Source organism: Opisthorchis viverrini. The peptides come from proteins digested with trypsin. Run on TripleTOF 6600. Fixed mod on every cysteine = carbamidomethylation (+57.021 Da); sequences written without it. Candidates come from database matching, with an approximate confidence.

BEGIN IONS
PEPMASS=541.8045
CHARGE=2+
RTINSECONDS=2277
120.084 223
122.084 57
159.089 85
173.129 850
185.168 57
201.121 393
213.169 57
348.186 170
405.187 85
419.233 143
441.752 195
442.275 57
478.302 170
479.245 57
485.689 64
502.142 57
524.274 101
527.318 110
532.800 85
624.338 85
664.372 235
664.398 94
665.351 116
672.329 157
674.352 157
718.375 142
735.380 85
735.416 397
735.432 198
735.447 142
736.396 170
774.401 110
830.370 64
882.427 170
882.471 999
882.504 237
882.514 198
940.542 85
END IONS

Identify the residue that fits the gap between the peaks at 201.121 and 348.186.
Here the gap is 147.065, a match for phenylalanine (F) with its residue mass of 147.068.

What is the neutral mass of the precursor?
Result 1081.594 Da; calc: (m/z − 1.00728) × 2.

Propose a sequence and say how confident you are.
SLFAWFIAK (fairly high)

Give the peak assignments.
y4 478.302 | y5 +W 664.372 | y6 +A 735.416 | y7 +F 882.471 | y7(2+) 441.752 | b2 +SL 201.121 | b3 +F 348.186 | b4 +A 419.233 | y6-NH3 718.375 | a2 173.129 | p-H2O(2+) 532.800 | int FAW 405.187 | immonium W 159.089

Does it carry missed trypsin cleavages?
No, none.